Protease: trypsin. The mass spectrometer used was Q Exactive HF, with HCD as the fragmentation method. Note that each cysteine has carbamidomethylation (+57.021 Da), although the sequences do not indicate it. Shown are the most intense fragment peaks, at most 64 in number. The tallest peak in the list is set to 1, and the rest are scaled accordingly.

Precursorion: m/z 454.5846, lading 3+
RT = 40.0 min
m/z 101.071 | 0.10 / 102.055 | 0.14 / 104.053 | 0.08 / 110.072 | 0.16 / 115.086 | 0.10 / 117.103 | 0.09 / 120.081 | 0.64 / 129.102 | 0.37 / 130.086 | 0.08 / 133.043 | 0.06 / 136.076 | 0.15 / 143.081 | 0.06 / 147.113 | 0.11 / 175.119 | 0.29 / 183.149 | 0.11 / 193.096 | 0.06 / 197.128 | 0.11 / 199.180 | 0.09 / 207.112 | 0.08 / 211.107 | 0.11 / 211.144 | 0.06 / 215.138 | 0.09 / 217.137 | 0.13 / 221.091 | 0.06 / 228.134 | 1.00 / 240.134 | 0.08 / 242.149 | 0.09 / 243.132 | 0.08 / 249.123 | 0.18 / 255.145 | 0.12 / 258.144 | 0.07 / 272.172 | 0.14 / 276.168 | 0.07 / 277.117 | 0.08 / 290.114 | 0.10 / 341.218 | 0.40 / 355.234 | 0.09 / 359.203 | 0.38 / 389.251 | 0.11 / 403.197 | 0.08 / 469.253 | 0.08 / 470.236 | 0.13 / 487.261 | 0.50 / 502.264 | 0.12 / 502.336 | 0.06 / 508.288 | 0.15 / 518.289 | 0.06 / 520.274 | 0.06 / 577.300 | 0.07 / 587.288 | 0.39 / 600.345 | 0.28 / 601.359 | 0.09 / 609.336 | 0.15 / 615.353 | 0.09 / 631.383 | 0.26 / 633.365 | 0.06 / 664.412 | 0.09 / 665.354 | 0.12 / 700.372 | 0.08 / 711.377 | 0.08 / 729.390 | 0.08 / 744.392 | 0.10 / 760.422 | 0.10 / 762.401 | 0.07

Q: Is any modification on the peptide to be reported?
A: No.

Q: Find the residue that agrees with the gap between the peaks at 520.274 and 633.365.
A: The interval measures 113.091 and matches leucine or isoleucine (L/I), residue mass 113.084.

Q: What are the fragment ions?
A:
| m/z | ion |
|---|---|
| 175.12 | y1 +R |
| 272.17 | y2 +P |
| 359.20 | y3 +S |
| 487.26 | y4 +Q |
| 600.35 | y5 +L |
| 729.39 | y6 +E |
| 258.14 | b2 +EK |
| 211.11 | b3++ +Y |
| 520.27 | b4 +V |
| 633.37 | b5 +L |
| 762.40 | b6 +E |
| 255.15 | y2-NH3 |
| 469.25 | y4-H2O |
| 470.24 | y4-NH3 |
| 711.38 | y6-H2O |
| 240.13 | b2-H2O |
| 403.20 | b3-H2O |
| 502.26 | b4-H2O |
| 615.35 | b5-H2O |
| 744.39 | b6-H2O |
| 102.06 | a1 |
| 101.07 | immonium Q |
| 136.08 | immonium Y |

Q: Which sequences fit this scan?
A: EKYVLELQSPR
Estimated probability: 99%
Alternatives: nothing close
Probable co-eluting peptide: RAPFDLFENKK [z=3] - y1 147.11, y3 389.25, y4 518.29, b5 587.29, b6 700.37